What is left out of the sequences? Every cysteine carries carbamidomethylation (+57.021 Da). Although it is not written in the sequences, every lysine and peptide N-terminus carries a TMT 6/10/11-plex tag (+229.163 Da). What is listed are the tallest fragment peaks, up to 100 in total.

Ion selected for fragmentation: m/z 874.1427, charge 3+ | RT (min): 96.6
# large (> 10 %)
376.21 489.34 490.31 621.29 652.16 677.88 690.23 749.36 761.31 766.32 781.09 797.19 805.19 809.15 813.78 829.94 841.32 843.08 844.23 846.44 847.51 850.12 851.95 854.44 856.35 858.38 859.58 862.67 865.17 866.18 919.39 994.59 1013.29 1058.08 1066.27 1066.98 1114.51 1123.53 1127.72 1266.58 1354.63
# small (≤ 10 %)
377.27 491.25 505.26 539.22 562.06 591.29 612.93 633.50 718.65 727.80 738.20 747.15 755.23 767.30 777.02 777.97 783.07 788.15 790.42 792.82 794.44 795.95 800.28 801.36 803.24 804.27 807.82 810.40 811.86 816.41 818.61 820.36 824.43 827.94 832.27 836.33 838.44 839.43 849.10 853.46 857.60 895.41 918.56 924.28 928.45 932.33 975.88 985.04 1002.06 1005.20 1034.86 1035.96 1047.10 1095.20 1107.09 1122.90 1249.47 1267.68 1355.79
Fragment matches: y1 +K (376.21), y2 +I (489.34), y3 +Y (652.16), y4 +N (766.32), y6 +DI (994.59), y9 +GNT (1266.58), y10^2 +L (690.23), b3 +LFT (591.29), b6 +FQF (1013.29), b9 +NNL (1354.63), b9^2 (677.88), b12^2 +GNT (813.78), b15^2 +DIN (985.04), b16^2 +Y (1066.98), b17^2 +I (1122.90), y4-17 (749.36), b13-18^2 (862.67), a5 (838.44), y1 13C (377.27), y4 13C (767.30), y9 13C (1267.68), b9 13C (1355.79)
Candidates:
1) LFTFQFNNLGNTDINYIK, probability 0.99
Theoretical neutral mass: 2619.4103 Da
Precursor mass error: -1.5 ppm
Cleavages seen: 9 of 17
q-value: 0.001
Taxon: Homo sapiens
Neutral mass: 2619.406 Da
Stretches of unproven order: L1-T3, F4-F6, G10-T12, D13-I14

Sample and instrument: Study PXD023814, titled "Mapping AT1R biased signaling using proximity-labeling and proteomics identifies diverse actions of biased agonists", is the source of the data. Sample from Homo sapiens. Recorded for this sample: material: cells (streptavidin-enriched proximity-labeled proteins); genotype: doxycycline-inducible AT1R-APEX overexpression; extract: biotin-streptavidin enrichment; method: TMT multiplexed labeling, Orbitrap. The proteins underwent trypsin digestion. Peptide fragmentation: CID. The fragment scans are low resolution (about ±0.5 m/z).